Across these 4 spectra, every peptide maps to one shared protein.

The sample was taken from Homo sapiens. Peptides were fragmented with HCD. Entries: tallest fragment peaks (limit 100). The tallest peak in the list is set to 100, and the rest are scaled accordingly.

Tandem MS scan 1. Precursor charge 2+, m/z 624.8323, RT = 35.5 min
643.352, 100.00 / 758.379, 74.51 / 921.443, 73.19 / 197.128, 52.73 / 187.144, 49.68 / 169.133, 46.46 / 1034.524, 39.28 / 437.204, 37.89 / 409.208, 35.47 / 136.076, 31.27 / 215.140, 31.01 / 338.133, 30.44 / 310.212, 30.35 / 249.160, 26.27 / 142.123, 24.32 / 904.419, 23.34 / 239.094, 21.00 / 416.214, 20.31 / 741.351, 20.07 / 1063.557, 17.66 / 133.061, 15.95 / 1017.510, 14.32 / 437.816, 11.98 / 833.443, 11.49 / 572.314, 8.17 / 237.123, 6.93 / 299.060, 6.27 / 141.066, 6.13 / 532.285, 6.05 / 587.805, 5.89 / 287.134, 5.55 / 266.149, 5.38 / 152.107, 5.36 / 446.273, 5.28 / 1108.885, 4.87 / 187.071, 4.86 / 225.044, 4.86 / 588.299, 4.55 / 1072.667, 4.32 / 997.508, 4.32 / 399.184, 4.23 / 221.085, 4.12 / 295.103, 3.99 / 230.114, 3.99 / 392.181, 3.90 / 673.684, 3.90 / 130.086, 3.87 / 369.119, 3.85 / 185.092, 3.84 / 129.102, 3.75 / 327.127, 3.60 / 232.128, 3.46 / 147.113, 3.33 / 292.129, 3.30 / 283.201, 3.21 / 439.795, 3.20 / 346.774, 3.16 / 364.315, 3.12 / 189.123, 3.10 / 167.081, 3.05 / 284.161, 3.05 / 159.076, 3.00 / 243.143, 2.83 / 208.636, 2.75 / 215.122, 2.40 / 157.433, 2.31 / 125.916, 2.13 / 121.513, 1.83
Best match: LTIYDARPSVN (secure)
Annotated peaks: y1 = 133.061, Imm-Y = 136.076, internal-DA-CO = 159.076, internal-PS-H2O = 167.081, internal-PS = 185.092, internal-DA = 187.071, a2 = 187.144, b2-H2O = 197.128, b2 = 215.140, y2 = 232.128, internal-PSV-H2O = 266.149, internal-PSV = 284.161, b3-H2O = 310.212, internal-IYD = 392.181, y4-NH3 = 399.184, y4 = 416.214, y5 = 572.314, b5-H2O = 588.299, y6 = 643.352, y7-NH3 = 741.351, y7 = 758.379, y8-NH3 = 904.419, y8 = 921.443, y9-NH3 = 1017.510, y9 = 1034.524

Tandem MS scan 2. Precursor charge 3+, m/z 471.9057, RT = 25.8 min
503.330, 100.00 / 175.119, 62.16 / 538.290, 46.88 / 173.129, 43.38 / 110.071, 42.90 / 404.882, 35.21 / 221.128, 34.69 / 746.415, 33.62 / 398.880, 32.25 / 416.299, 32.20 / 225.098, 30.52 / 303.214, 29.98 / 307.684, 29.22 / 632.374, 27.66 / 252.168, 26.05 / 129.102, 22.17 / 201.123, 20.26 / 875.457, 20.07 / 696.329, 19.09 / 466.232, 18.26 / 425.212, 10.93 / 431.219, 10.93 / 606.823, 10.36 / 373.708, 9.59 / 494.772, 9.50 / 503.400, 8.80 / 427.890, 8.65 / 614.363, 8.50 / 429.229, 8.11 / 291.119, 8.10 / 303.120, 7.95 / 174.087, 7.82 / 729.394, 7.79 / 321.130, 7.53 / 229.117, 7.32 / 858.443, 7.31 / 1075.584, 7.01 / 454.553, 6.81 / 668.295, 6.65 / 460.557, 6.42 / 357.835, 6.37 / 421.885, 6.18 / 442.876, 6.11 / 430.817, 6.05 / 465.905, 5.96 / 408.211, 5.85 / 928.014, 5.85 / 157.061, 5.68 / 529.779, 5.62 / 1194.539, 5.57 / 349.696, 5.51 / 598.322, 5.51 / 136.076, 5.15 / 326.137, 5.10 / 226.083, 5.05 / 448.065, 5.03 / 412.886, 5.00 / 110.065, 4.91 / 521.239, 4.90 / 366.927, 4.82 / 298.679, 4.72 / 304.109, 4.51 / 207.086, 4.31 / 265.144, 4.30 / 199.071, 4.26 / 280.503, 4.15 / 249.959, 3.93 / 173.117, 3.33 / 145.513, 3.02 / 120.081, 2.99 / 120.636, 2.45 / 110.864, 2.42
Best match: NSHSLENESIKR (secure)
Annotated peaks: Imm-H = 110.071, internal-SL-CO = 173.129, a2 = 174.087, y1 = 175.119, internal-SL = 201.123, internal-SH-H2O = 207.086, internal-SH = 225.098, y4^2 = 252.168, y2 = 303.214, y5-H2O^2 = 307.684, b3-H2O = 321.130, b6-NH3^2 = 326.137, y6^2 = 373.708, y10^3 = 404.882, y3 = 416.299, internal-SHSL = 425.212, y7-H2O^2 = 429.229, parent-H2O^3 = 465.905, parent-NH3^3 = 466.232, y8^2 = 494.772, y4 = 503.330, b5-H2O = 521.239, y9-NH3^2 = 529.779, y9^2 = 538.290, y10^2 = 606.823, y5-H2O = 614.363, y5 = 632.374, b6 = 668.295, y6-NH3 = 729.394, y6 = 746.415, y7-NH3 = 858.443, y7 = 875.457, y9 = 1075.584

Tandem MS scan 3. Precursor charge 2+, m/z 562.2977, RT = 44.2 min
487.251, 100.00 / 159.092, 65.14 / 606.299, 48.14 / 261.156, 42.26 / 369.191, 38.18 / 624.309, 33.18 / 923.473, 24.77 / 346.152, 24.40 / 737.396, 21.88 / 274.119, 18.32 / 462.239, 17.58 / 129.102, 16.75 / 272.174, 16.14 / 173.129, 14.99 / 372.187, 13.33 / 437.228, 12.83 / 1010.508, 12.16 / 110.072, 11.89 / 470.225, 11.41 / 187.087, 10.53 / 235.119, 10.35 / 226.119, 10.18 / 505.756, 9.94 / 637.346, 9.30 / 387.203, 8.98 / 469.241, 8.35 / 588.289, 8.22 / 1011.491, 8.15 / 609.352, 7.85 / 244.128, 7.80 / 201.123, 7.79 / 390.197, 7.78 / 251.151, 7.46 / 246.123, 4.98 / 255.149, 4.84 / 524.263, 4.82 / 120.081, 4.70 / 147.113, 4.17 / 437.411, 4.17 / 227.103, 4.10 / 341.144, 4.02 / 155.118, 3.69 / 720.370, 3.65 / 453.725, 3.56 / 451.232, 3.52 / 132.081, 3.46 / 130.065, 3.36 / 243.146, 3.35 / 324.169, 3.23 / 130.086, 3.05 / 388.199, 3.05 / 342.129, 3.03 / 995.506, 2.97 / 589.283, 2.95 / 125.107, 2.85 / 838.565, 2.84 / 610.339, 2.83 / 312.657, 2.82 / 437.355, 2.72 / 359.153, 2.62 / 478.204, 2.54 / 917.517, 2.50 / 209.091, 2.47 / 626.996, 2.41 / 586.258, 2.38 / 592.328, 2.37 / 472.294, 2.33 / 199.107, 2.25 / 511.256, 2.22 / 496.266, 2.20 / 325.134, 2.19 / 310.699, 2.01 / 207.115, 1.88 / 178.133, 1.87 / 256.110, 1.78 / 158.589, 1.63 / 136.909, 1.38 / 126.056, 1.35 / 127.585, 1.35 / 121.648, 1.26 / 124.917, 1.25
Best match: LSWIHPENK (secure)
Annotated peaks: Imm-H = 110.072, y1-H2O = 129.102, y1-NH3 = 130.086, y1 = 147.113, Imm-W = 159.092, a2 = 173.129, internal-PE-CO = 199.107, b2 = 201.123, internal-PE-H2O = 209.091, internal-PE = 227.103, internal-HP = 235.119, y2-H2O = 243.146, y4^2 = 244.128, internal-SW-CO = 246.123, internal-IH = 251.151, internal-SW-H2O = 256.110, y2 = 261.156, internal-SW = 274.119, y5^2 = 312.657, internal-PEN = 341.144, b3-H2O = 369.191, y3-H2O = 372.187, b3 = 387.203, y3 = 390.197, internal-WIH = 437.228, y7-NH3^2 = 453.725, y7^2 = 462.239, y4-H2O = 469.241, y4-NH3 = 470.225, internal-HPEN = 478.204, y4 = 487.251, y8^2 = 505.756, internal-SWIH = 524.263, y5-H2O = 606.299, a5 = 609.352, y5 = 624.309, b5 = 637.346, y6-NH3 = 720.370, y6 = 737.396, y7 = 923.473, y8 = 1010.508

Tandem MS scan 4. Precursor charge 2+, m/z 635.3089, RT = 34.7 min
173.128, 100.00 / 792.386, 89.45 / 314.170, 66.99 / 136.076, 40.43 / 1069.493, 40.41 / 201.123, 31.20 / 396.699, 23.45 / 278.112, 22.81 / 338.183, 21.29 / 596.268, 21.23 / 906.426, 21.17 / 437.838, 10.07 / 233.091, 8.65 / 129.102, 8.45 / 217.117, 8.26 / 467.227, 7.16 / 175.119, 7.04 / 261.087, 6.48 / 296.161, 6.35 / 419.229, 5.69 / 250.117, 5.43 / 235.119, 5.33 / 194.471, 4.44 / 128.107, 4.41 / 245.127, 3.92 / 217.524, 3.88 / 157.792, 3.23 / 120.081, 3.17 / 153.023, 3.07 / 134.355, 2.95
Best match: TVYNPVEEYR (secure)
Annotated peaks: Imm-Y = 136.076, a2 = 173.128, y1 = 175.119, b2 = 201.123, internal-YN-CO = 250.117, internal-YN = 278.112, y2 = 338.183, y6^2 = 396.699, y3 = 467.227, y4 = 596.268, y6 = 792.386, y7 = 906.426, y8 = 1069.493

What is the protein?
Myotubularin (MTM1, Q13496).

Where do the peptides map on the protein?
NSHSLENESIKR (10-21), TVYNPVEEYR (165-174), LSWIHPENK (228-236), LTIYDARPSVN (274-284).

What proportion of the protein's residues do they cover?
7% of the protein: 42 of 603 residues.